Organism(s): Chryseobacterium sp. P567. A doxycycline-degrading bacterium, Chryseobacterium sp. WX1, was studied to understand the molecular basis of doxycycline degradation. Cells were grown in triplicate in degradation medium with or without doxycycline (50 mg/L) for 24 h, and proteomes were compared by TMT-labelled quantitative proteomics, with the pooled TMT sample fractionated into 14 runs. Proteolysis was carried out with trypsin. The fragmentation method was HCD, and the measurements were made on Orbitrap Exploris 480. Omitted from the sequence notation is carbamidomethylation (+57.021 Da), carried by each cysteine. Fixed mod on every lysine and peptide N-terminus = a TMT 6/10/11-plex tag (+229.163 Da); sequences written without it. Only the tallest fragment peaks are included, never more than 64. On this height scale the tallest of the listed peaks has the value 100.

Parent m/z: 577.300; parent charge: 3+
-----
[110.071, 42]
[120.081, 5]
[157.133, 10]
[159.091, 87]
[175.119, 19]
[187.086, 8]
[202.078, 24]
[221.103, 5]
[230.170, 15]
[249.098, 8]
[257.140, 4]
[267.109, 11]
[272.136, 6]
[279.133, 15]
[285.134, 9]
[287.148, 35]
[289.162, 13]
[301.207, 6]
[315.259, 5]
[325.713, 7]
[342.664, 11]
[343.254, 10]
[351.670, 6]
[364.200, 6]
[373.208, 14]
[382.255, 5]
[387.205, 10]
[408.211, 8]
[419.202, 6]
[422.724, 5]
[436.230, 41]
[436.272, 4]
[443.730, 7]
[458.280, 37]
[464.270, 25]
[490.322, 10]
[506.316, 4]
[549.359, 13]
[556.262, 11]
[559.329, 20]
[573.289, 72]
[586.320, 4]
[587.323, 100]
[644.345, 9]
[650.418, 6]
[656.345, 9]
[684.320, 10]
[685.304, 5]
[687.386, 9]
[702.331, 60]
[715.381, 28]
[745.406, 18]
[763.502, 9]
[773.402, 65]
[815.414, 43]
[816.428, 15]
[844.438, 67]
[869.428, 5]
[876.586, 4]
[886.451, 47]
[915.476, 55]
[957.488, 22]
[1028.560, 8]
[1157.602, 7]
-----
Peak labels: 175.119 [y1], 289.162 [y2], 436.230 [y3], 573.289 [y4], 287.148 [y4²⁺], 702.331 [y5], 351.670 [y5²⁺], 815.414 [y6], 408.211 [y6²⁺], 886.451 [y7], 443.730 [y7²⁺], 957.488 [y8], 343.254 [b1], 458.280 [b2], 587.323 [b3], 773.402 [b4], 844.438 [b5], 915.476 [b6], 1028.560 [b7], 1157.602 [b8], 272.136 [y2-NH3], 419.202 [y3-NH3], 556.262 [y4-NH3], 684.320 [y5-H2O], 685.304 [y5-NH3], 342.664 [y5-H2O²⁺], 869.428 [y7-NH3], 315.259 [a1], 559.329 [a3], 745.406 [a4], 249.098 [EH-H2O internal], 257.140 [HF-CO internal], 267.109 [EH internal], 285.134 [HF internal], 110.071 [H immonium], 120.081 [F immonium], 159.091 [W immonium], 230.170 [tag ion]
Top hit: LDEWAALEHFNR [0.99]
Mods: only the fixed ones
Calculated mass: 1728.8787 Da
Backbone bonds with an ion: 11 of 11
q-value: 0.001
Source protein: FkbM family methyltransferase (EU348_16970, A0A411DQY2)
Protein positions: 154-165
Measured neutral mass: 1728.878 Da
Residues whose order the peaks leave open: none